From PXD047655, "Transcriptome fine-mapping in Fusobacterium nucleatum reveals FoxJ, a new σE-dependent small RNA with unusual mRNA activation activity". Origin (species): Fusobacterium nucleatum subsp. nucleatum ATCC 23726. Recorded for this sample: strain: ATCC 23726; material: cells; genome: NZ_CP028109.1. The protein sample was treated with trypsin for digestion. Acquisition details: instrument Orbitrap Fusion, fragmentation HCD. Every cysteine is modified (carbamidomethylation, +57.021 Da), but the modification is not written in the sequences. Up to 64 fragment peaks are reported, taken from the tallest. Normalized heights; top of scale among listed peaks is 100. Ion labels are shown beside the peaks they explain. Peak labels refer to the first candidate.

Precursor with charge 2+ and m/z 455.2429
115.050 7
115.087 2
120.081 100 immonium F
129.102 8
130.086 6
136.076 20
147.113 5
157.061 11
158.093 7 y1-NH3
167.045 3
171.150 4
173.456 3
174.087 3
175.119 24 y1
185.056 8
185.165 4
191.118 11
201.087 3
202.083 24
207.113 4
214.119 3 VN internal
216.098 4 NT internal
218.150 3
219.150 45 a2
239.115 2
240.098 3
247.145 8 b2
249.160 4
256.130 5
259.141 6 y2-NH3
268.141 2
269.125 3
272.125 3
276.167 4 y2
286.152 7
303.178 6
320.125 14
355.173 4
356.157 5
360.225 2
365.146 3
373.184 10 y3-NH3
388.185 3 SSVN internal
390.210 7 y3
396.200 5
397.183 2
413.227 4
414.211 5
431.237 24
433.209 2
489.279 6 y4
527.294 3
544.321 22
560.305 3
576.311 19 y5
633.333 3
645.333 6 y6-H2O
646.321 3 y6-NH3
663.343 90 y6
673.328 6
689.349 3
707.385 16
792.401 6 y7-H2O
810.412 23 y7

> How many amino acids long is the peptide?
Length: 8 residues.

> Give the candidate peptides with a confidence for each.
VFSSVNTR
Chance of being right: 0.99
Other candidates: none close
Probable co-eluting peptide: SNYLQQR (2+), giving b2 202.083, y2 303.178, b3 365.146, y3 431.237, y4 544.321, y5 707.385